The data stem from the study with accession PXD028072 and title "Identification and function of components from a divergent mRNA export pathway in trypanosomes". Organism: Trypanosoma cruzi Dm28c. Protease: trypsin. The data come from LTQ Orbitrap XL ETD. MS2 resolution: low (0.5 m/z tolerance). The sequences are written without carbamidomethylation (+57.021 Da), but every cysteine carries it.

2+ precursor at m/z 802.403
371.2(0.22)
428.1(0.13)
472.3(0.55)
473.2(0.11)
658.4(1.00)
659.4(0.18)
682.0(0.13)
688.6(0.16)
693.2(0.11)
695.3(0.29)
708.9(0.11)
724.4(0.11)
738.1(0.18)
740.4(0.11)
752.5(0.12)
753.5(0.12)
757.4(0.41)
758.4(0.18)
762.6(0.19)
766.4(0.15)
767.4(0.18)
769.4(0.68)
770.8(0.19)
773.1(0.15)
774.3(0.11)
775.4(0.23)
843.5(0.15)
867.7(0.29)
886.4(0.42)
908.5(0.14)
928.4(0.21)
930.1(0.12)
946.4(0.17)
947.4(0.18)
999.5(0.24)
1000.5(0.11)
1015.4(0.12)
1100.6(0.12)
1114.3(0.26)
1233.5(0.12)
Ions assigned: 371.2: y3+ +PVR, 472.3: y4+ +T, 658.4: y6+ +SV, 757.4: y7+ +V, 886.4: y8+ +E, 999.5: y9+ +I, 1100.6: y10+ +T, 738.1: y13++ +VDC, 946.4: b8+, 1233.5: b11+ +SVT, 740.4: y7-NH3+, 928.4: b8-H2O+, 1015.4: b9-H2O+, 473.2: y4+ M+1, 659.4: y6+ M+1, 758.4: y7+ M+1, 1000.5: y9+ M+1
Putative IDs: {"EVDCTIEVSVTPVR": "99%"}
PTMs: only the fixed ones | Calculated mass: 1602.7923 Da | Species: Trypanosoma cruzi | Order taken from the database: V2-C4, S9-V10, P12-R14